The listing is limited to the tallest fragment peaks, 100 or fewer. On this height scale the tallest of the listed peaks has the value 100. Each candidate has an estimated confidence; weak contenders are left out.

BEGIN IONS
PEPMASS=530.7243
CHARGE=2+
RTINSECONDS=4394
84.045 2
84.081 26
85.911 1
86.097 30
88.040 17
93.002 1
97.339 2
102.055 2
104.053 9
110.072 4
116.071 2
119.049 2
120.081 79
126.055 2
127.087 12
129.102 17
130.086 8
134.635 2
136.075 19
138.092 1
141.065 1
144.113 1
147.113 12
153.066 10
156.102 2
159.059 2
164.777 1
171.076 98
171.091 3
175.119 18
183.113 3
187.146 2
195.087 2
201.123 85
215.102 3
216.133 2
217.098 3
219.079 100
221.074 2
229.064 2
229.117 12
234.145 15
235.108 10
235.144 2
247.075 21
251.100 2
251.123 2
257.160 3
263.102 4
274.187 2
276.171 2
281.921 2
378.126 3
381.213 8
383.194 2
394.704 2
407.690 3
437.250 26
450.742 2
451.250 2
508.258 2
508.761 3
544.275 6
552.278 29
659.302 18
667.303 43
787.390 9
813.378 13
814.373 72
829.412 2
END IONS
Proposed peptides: {"DMFDDYVR": "99%"}
Modified residues: none
Formula: C46H65N11O16S
Calculated mass: 1059.4331 Da
Explained intensity: 50%
Protein match: Carbohydrate-responsive element-binding protein (MLXIPL, Q9NP71)
Location: 752-759
Protein's organism: Homo sapiens
Measured neutral mass: 1059.434 Da
Assignments:
m/z 175.119: y1
m/z 274.187: y2
m/z 437.250: y3
m/z 552.278: y4
m/z 667.303: y5
m/z 814.373: y6
m/z 407.690: y6(2+)
m/z 247.075: b2
m/z 257.160: y2-17
m/z 229.064: b2-18
m/z 88.040: a1
m/z 219.079: a2
m/z 235.108: internal FD-28
m/z 263.102: internal FD
m/z 104.053: Imm-M
m/z 120.081: Imm-F
m/z 136.075: Imm-Y

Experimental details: The sample was taken from Homo sapiens. Conditions of this sample: strain: LoVo. The digestion used trypsin. Frag. method: HCD.